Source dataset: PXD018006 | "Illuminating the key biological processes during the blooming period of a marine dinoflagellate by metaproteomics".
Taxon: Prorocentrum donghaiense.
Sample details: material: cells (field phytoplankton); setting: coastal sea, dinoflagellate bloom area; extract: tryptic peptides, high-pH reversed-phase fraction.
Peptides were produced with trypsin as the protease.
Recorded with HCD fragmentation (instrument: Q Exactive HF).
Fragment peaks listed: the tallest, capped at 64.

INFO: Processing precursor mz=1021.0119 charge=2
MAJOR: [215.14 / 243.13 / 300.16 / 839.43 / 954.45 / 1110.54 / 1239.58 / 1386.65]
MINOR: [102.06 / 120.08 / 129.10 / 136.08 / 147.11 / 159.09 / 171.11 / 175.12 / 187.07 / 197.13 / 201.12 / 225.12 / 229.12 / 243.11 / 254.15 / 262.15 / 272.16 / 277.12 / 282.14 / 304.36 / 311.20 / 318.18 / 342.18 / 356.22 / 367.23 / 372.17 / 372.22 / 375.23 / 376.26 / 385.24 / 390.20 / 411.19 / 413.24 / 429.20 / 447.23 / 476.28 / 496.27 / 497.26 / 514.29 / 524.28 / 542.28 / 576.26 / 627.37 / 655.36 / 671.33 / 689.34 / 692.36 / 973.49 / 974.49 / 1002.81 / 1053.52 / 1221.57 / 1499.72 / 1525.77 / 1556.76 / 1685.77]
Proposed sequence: IEIEGLFEGVDFSETLSR
Est. probability: 99%
Formula: C91H141N21O32
Calculated mass: 2040.0052 Da
Explained intensity: 78%
Bonds covered: 15 of 17
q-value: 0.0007
Order not shown by the fragments: I1-E2, S13-E14
Peak assignments: Imm-E 102.06 | Imm-F 120.08 | internal GL 171.11 | y(1) 175.12 | internal EG 187.07 | internal LS 201.12 | a(2) 215.14 | b(2)-H2O 225.12 | b(2) 243.13 | y(2) 262.15 | internal FE 277.12 | internal IEG-H2O 282.14 | internal IEG 300.16 | internal GLF 318.18 | b(3) 356.22 | internal EIE 372.17 | y(3) 375.23 | internal IEGL 413.24 | internal EIEG 429.20 | y(4) 476.28 | a(5) 514.29 | b(5)-H2O 524.28 | b(5) 542.28 | a(6) 627.37 | b(6) 655.36 | y(6) 692.36 | y(7) 839.43 | y(8) 954.45 | y(9) 1053.52 | y(10) 1110.54 | y(11)-H2O 1221.57 | y(11) 1239.58 | y(12) 1386.65 | y(13) 1499.72 | y(14) 1556.76